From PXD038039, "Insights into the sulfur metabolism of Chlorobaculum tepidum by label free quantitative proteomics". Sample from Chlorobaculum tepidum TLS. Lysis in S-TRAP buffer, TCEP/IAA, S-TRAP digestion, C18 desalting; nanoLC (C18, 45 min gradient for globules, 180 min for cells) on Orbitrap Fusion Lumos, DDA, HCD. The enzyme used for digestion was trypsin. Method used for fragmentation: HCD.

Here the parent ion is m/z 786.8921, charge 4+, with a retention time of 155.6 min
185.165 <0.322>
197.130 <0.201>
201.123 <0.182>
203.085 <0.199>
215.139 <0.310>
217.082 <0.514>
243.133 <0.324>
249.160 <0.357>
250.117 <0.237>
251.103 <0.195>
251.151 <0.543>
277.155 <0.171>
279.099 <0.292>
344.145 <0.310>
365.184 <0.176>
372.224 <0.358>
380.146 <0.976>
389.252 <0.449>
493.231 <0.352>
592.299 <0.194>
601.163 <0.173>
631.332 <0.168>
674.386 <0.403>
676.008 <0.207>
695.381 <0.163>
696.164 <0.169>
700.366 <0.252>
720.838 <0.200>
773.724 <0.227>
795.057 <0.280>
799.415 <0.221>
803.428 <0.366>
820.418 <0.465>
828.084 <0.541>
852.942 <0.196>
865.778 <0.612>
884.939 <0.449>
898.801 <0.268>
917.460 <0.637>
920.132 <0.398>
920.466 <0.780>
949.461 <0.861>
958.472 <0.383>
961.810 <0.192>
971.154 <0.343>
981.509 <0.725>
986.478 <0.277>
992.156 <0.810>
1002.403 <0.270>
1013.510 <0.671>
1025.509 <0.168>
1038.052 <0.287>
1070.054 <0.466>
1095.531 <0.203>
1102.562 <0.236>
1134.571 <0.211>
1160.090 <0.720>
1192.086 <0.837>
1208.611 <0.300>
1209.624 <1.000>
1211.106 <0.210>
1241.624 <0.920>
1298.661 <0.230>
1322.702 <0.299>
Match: AVTDYIVDEIKEEGERPM(+15.99)HIEGLDTLR
Confidence: firm, 99%
Not ruled out: none
Modifications: oxidation on M18; Molecular formula: C135H218N36O48S; Calculated mass: 3143.5445 Da; Bonds covered: 15 of 26; Protein match: Ribosomal silencing factor RsfS (rsfS, Q8KG28); Position in protein: 86-112; Neutral mass: 3143.539 Da; Order not fixed by the main ion series: A1-V2, G14-I20, G22-D24, T25-R27
Assignments: y21-CH4SO++ (1209.624), int. TDY (380.146), y21++ (1241.624), y16++ (949.461), y20++ (1192.086), y25+++ (992.156), y23+++ 13C (920.466), y17-CH4SO++ (981.509), y20-CH4SO++ (1160.090), y17++ (1013.510), y16-CH4SO++ (917.460), y22+++ (865.778), int. HI (251.151), y21+++ (828.084), int. TD (217.082), y18++ (1070.054), y14++ (820.418), y3 (389.252), y15++ (884.939), y6 (674.386), y23+++ (920.132), y24+++ (958.472), y7 (803.428), y3-NH3 (372.224), int. YI-CO (249.160), int. TDYI (493.231), int. EI (243.133), int. TL (215.139), int. VDE (344.145), int. DY (279.099), y18-CH4SO++ (1038.052), y20+++ (795.057), y19++ (1134.571), y17+++ (676.008), int. TL-H2O (197.130), y15-CH4SO++ (852.942), int. DY-CO (251.103), y10-NH3++ (592.299), int. VT (201.123), int. YI (277.155)